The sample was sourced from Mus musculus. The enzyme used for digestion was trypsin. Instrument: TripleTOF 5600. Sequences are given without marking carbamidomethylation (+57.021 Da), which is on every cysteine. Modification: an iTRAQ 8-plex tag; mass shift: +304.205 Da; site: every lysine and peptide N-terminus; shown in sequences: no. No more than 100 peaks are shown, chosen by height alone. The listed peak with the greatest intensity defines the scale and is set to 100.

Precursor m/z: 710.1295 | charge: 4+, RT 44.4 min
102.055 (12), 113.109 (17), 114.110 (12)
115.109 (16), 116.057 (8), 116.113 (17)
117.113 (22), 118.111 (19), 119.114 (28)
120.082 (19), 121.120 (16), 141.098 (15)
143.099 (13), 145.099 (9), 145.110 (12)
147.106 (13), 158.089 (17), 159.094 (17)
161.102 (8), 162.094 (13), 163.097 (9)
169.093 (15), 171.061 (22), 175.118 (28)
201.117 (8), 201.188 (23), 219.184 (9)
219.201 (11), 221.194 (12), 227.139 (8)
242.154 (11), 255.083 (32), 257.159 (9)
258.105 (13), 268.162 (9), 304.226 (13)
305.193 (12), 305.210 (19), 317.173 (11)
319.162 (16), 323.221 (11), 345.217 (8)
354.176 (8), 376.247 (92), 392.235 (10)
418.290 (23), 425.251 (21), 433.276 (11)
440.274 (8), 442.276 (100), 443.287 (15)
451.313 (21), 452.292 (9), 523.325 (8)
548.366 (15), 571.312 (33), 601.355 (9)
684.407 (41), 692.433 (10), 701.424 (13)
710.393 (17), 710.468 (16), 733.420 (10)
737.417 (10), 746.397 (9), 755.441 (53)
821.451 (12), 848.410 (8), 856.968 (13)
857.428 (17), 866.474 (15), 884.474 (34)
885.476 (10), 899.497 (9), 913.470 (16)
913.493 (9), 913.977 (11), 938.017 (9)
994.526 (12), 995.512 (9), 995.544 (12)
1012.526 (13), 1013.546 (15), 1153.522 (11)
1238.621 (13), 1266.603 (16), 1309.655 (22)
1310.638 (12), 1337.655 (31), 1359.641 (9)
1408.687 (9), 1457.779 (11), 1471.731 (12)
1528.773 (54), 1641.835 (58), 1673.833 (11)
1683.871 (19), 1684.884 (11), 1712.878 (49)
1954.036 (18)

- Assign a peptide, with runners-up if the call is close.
  APQGGGGEDRELGLALQEALEPAVR
ID confidence: 0.99

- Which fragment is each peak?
  102.06: immonium E
113.11: reporter ion
114.11: reporter ion
115.11: reporter ion
116.11: reporter ion
117.11: reporter ion
118.11: reporter ion
119.11: reporter ion
121.12: reporter ion
158.09: y1-NH3
175.12: y1
257.16: y2-NH3
258.11: QE internal
268.16: PAV internal
305.21: intact tag
345.22: y3
376.25: b1
425.25: y4-NH3
442.28: y4
571.31: y5
601.36: b3
684.41: y6
737.42: y7-H2O
746.40: y22+++
755.44: y7
866.47: y8-H2O
884.47: y8
885.48: y8 isotope
913.49: b16++
994.53: y9-H2O
995.51: y9-NH3
1012.53: y9
1238.62: b22-NH3++
1471.73: b12
1528.77: b13
1641.84: b14
1684.88: a15
1712.88: b15
1954.04: b17

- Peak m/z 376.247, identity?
  Assignment for m/z 376.247: b1, i.e. the first residue (A), charge 1+.

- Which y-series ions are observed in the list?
  y1, y3, y4, y5, y6, y7, y8, y9 and y22.

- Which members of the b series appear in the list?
  b1, b3, b12, b13, b14, b15, b16 and b17.

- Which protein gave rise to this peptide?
  Exosome complex component MTR3 (Exosc6, Q8BTW3), residues 112 to 136.